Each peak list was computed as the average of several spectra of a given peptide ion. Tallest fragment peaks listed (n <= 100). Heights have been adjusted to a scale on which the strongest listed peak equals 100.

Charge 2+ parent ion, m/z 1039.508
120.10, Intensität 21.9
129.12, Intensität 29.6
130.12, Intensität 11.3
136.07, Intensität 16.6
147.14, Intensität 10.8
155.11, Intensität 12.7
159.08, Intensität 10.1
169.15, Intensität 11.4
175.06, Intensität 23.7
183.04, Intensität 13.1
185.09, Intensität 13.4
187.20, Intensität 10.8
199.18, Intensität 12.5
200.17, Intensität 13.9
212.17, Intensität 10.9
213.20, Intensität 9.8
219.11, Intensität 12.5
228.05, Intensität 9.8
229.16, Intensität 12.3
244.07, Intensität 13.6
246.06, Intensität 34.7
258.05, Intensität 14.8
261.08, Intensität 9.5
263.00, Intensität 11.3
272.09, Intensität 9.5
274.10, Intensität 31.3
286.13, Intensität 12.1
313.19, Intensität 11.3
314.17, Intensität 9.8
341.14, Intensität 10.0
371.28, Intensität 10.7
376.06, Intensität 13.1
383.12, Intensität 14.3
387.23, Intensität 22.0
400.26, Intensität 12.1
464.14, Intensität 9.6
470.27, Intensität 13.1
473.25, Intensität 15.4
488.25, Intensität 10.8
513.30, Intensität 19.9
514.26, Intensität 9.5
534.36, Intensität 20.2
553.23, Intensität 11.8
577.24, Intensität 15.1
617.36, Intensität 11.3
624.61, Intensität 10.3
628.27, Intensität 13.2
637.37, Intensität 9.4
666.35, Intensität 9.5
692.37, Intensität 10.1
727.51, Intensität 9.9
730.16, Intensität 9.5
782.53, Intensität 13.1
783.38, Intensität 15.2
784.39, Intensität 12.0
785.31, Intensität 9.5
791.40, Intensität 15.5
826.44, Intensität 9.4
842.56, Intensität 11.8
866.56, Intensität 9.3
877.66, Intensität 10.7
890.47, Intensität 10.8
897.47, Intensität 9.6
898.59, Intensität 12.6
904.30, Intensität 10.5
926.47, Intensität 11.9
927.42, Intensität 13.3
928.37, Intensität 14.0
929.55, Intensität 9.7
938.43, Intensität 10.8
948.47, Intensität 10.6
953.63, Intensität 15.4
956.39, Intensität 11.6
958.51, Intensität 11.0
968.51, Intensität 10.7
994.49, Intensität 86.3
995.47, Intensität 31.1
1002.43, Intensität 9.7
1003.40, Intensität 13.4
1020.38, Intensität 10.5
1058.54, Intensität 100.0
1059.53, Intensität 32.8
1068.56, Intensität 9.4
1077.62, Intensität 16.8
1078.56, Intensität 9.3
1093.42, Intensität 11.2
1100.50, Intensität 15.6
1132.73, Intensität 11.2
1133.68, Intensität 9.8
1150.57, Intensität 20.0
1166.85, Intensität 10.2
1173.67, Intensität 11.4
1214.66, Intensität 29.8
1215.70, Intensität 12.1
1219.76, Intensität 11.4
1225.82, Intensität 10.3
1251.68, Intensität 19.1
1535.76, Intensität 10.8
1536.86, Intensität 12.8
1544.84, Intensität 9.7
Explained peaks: 175.06 y1, 246.06 a2, 274.10 b2, 387.23 b3, 464.14 y4, 534.36 b4, 577.24 y5, 692.37 y6, 791.40 y7, 890.47 y8, 904.30 b8-NH3, 1002.43 b9-H2O, 1003.40 b9-NH3, 1020.38 b9, 1058.54 y10, 1059.53 y10 iso1, 1100.50 b10-NH3, 1214.66 y12, 1215.70 y12 iso1, 1544.84 y15
Best hit: C(cam)ILM(ox)DNTGVPAVVDLAAM(ox)R
Conf.: almost certain
Molecular formula: C86H148N24O29S3
Share of listed intensity explained: 29%
Bonds covered: 11 of 18

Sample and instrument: The origin of the sample is Zea mays. Spectra were acquired by HCD fragmentation. Low-resolution MS/MS; allow 0.5 m/z on fragment masses.